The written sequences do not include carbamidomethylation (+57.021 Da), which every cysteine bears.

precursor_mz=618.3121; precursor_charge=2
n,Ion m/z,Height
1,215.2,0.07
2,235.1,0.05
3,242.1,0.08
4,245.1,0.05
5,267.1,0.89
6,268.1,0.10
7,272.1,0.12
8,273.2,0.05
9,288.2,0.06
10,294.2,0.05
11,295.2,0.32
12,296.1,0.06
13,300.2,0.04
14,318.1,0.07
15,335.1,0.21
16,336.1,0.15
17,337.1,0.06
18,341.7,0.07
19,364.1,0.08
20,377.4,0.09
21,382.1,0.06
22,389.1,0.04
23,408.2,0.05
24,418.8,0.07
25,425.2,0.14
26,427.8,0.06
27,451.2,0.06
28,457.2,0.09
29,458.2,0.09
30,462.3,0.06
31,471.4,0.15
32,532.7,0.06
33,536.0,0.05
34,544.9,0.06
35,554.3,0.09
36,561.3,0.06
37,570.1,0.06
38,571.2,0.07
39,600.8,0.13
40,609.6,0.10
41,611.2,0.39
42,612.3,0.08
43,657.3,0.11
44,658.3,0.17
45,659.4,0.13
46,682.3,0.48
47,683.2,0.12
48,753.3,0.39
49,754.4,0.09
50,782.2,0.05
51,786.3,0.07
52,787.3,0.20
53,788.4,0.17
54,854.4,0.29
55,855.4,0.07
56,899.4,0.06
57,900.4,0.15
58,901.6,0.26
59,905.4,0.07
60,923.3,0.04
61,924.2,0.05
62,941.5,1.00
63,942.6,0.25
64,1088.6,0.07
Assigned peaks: y2 = 288.2; y3 = 425.2; y4 = 554.3; y5 = 611.2; y6 = 682.3; y6^2+ = 341.7; y7 = 753.3; y7^2+ = 377.4; y8 = 854.4; y8^2+ = 427.8; y9 = 941.5; y9^2+ = 471.4; y10 = 1088.6; y10^2+ = 544.9; b2 = 295.2; b3 = 382.1; y3-17 = 408.2; b3-18 = 364.1; a2 = 267.1; y5 isotope = 612.3; y6 isotope = 683.2; y7 isotope = 754.4; y8 isotope = 855.4; y9 isotope = 942.6
Best match: FFSTAAGEHLR, confident, 99%
Chemical formula: C56H82N16O16; Calculated monoisotopic mass: 1234.6095 Da; Precursor mass error: +0.1 ppm; Matched intensity: 59%; Bond coverage: 9 of 10; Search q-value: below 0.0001; Source protein: AB hydrolase superfamily protein YdjP (ydjP, O34592); Organism: Bacillus subtilis

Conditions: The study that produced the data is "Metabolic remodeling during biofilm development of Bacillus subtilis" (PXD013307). Sample origin: Bacillus subtilis subsp. subtilis NCIB 3610 = ATCC 6051 = DSM 10. Proteins were cut into peptides with trypsin. Dissociation method: HCD. Fragment tolerance: 0.5 m/z.